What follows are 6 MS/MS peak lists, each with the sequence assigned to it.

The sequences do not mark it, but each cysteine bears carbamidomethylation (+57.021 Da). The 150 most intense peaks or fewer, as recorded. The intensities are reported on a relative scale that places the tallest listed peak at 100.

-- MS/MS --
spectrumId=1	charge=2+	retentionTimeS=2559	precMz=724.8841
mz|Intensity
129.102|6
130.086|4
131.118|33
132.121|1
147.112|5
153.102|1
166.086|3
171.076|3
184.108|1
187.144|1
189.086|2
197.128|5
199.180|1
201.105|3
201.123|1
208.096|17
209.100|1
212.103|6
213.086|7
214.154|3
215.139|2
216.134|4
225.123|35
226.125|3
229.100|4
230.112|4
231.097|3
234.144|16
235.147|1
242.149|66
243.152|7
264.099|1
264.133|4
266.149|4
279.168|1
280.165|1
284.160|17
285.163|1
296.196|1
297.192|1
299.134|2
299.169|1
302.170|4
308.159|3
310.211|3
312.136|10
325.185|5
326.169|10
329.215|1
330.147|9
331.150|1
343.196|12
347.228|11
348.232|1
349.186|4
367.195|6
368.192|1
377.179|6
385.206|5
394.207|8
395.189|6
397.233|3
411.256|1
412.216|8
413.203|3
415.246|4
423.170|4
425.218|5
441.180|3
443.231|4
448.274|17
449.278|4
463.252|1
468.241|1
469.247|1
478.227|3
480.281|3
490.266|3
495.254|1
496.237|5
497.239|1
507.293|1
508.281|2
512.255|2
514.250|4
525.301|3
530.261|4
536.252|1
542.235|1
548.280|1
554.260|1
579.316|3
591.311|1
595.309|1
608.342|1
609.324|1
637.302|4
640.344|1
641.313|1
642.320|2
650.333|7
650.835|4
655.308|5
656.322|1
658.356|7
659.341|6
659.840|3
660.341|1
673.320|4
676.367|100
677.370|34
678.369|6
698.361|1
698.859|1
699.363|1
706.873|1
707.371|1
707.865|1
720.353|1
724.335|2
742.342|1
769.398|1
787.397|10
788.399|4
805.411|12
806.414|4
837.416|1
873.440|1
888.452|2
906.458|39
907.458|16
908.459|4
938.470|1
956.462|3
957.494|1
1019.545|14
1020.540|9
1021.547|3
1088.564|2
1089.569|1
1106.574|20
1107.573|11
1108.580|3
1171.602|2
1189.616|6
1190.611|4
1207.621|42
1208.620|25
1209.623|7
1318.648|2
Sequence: LQTSLTEPMTLSK
ID confidence: 99%
Measured neutral mass: 1447.754 Da
Interpreted peaks: y1 at 147.11; y2 at 234.14; y3 at 347.23; y4 at 448.27; y5 at 579.32; y6 at 676.37; y7 at 805.41; y8 at 906.46; y9 at 1019.55; y10 at 1106.57; y11 at 1207.62; b2 at 242.15; b3 at 343.20; y1-H2O at 129.10; y1-NH3 at 130.09; y2-H2O at 216.13; y3-H2O at 329.22; y6-H2O at 658.36; y6-NH3 at 659.34; y7-H2O at 787.40; y7-H2O^2+ at 394.21; y8-H2O at 888.45; y10-H2O at 1088.56; y11-H2O at 1189.62; y11-H2O^2+ at 595.31; y12-NH3 at 1318.65; b2-NH3 at 225.12; b3-H2O at 325.19; b3-NH3 at 326.17; b4-H2O at 412.22; b4-NH3 at 413.20; b5-H2O at 525.30; a2 at 214.15; int(TS-H2O) at 171.08; int(LT-CO) at 187.14; int(TS) at 189.09; int(LT-H2O) at 197.13; int(PM-CO) at 201.11; int(SL) at 201.12; int(QT-H2O) at 212.10; int(TE-H2O) at 213.09; int(LT) at 215.14; int(PM) at 229.10; int(QT) at 230.11; int(TE) at 231.10; int(TSL-H2O) at 284.16; int(TSL) at 302.17; int(PMT-H2O) at 312.14; int(PMT) at 330.15; int(PMTL) at 443.23; int(PMTLS) at 530.26; b2-NH3 M+1 at 226.13; y2 M+1 at 235.15; b2 M+1 at 243.15; int(TSL-H2O) M+1 at 285.16; int(PMT) M+1 at 331.15; y3 M+1 at 348.23; y4 M+1 at 449.28; y6-NH3 M+1 at 660.34; y6 M+1 at 677.37; y6 M+2 at 678.37; y7-H2O M+1 at 788.40; y7 M+1 at 806.41; y8 M+1 at 907.46; y8 M+2 at 908.46; y9 M+1 at 1020.54; y9 M+2 at 1021.55; y10-H2O M+1 at 1089.57; y10 M+1 at 1107.57; y10 M+2 at 1108.58; y11-H2O M+1 at 1190.61; y11 M+1 at 1208.62; y11 M+2 at 1209.62

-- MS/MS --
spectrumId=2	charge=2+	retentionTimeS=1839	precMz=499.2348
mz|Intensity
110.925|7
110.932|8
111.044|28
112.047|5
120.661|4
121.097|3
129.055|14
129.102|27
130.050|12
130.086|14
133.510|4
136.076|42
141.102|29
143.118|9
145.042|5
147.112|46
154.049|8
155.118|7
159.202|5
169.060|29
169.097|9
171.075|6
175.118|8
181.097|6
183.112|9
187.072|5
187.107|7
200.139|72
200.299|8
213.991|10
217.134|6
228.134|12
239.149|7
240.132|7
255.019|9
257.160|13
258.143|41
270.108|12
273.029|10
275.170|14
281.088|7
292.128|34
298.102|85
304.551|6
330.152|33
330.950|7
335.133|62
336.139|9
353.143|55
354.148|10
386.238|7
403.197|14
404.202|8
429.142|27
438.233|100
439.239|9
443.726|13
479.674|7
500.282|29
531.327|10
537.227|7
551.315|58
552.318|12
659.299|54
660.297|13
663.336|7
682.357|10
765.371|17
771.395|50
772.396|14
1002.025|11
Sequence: EGEMIYQK
ID confidence: 99%
Measured neutral mass: 996.455 Da
Interpreted peaks: y1 at 147.11; y2 at 275.17; y3 at 438.23; y4 at 551.32; y5 at 682.36; b2 at 187.07; y1-H2O at 129.10; y1-NH3 at 130.09; y2-H2O at 257.16; y2-NH3 at 258.14; b2-H2O at 169.06; b3-H2O at 298.10; b4-H2O at 429.14; imm Y at 136.08; y3 M+1 at 439.24; y4 M+1 at 552.32

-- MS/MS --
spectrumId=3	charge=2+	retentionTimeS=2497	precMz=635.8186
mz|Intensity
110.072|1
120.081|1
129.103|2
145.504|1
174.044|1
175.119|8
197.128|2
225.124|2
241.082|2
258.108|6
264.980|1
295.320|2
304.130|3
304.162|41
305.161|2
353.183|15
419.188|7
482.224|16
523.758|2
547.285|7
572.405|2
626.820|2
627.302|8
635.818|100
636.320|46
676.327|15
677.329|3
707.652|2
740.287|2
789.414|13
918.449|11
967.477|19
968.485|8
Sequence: [-17.0265]-QLQELEKDER
ID confidence: 99%
Measured neutral mass: 1269.623 Da
Interpreted peaks: y1 at 175.12; y2 at 304.16; y3 at 419.19; y4 at 547.29; y5 at 676.33; y6 at 789.41; y7 at 918.45; y8^2+ at 523.76; b2 at 225.12; b3 at 353.18; b4 at 482.22; b8 at 967.48; a2 at 197.13; precursor-H2O^2+ at 626.82; precursor-NH3^2+ at 627.30; precursor^2+ at 635.82; int(QE) at 258.11; precursor^2+ M+1 at 636.32; y5 M+1 at 677.33; b8 M+1 at 968.49

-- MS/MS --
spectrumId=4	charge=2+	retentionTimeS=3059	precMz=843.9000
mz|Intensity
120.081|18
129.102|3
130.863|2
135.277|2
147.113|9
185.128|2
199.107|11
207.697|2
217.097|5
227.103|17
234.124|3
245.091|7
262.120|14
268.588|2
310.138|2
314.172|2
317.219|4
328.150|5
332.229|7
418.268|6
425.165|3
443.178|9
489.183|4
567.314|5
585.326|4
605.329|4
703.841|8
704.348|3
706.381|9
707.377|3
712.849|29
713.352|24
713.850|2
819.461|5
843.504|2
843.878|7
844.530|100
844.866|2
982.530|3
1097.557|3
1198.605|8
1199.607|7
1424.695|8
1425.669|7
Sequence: FNPETDYLTGTDGKK at M+1
ID confidence: 90%
Measured neutral mass: 1685.785 Da (M+1 peak)
Interpreted peaks: y1 at 147.11; y3 at 332.23; y6 at 605.33; y7 at 706.38; y8 at 819.46; y9 at 982.53; y10 at 1097.56; y11 at 1198.61; y13 at 1424.70; y13^2+ at 712.85; b2 at 262.12; y1-H2O at 129.10; y13-H2O^2+ at 703.84; b2-NH3 at 245.09; a2 at 234.12; int(PE-CO) at 199.11; int(PE) at 227.10; int(PET) at 328.15; int(PETD) at 443.18; imm F at 120.08; y13-H2O^2+ M+1 at 704.35; y13^2+ M+1 at 713.35; y13^2+ M+2 at 713.85; y11 M+1 at 1199.61

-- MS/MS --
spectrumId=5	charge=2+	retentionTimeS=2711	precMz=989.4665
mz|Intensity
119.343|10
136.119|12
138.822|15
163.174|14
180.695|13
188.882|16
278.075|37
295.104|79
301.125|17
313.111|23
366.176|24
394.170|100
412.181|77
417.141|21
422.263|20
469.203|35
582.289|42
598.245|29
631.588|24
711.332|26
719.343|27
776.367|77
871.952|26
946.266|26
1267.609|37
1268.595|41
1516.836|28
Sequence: [-17.0265]-QNSVGEIYSLQGHGFGSSK
ID confidence: 90%
Measured neutral mass: 1976.918 Da
Interpreted peaks: y6 at 582.29; y7 at 719.34; y8 at 776.37; y12 at 1267.61; b3 at 313.11; b4 at 412.18; b5 at 469.20; b6 at 598.25; b7 at 711.33; b3-H2O at 295.10; b4-H2O at 394.17

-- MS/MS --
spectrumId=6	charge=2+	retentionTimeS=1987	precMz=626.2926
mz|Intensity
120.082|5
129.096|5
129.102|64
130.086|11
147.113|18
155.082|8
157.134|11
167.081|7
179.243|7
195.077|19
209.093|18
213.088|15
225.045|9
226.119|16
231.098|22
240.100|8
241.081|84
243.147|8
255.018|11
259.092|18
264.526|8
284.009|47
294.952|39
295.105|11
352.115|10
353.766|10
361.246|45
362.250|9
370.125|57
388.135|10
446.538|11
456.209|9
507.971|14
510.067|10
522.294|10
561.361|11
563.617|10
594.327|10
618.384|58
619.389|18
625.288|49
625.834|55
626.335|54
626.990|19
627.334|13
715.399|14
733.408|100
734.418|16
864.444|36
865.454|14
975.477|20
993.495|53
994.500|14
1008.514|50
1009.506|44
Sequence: EEQ[+0.9840]MDGTVTLK
ID confidence: 99%
Measured neutral mass: 1250.571 Da
Interpreted peaks: y1 at 147.11; y3 at 361.25; y5 at 561.36; y6 at 618.38; y7 at 733.41; y8 at 864.44; y9 at 993.50; b2 at 259.09; b3 at 388.14; y1-H2O at 129.10; y1-NH3 at 130.09; y7-H2O at 715.40; y9-H2O at 975.48; b2-H2O at 241.08; b3-H2O at 370.13; a2 at 231.10; y3 M+1 at 362.25; y6 M+1 at 619.39; y8 M+1 at 865.45; y9 M+1 at 994.50

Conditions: Sample origin: Homo sapiens. Protein cleavage by trypsin. The spectra were recorded with HCD fragmentation.